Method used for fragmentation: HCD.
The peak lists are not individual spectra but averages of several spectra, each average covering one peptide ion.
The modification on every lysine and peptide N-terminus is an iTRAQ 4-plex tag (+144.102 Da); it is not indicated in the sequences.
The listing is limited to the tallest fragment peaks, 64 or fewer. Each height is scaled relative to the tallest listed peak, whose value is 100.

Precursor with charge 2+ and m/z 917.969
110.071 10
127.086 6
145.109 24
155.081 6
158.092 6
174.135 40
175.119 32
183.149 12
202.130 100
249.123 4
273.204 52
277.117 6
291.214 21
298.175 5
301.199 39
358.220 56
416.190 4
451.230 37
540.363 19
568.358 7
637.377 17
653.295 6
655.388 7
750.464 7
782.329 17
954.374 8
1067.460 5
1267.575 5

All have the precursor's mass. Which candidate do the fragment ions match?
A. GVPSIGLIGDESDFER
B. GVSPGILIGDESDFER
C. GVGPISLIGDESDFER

C, that is, GVGPISLIGDESDFER.

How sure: near certain, 99%
Ions assigned:
m/z 175.119: y1
m/z 451.230: y3
m/z 653.295: y5
m/z 782.329: y6
m/z 954.374: y8
m/z 1067.460: y9
m/z 1267.575: y11
m/z 202.130: b1
m/z 301.199: b2
m/z 358.220: b3
m/z 568.358: b5
m/z 655.388: b6
m/z 158.092: y1-NH3
m/z 637.377: b6-H2O
m/z 750.464: b7-H2O
m/z 174.135: a1
m/z 273.204: a2
m/z 540.363: a5
m/z 127.086: internal GP-CO
m/z 155.081: internal GP
m/z 249.123: internal FE-CO
m/z 277.117: internal FE
m/z 298.175: internal PIS
m/z 145.109: tag ion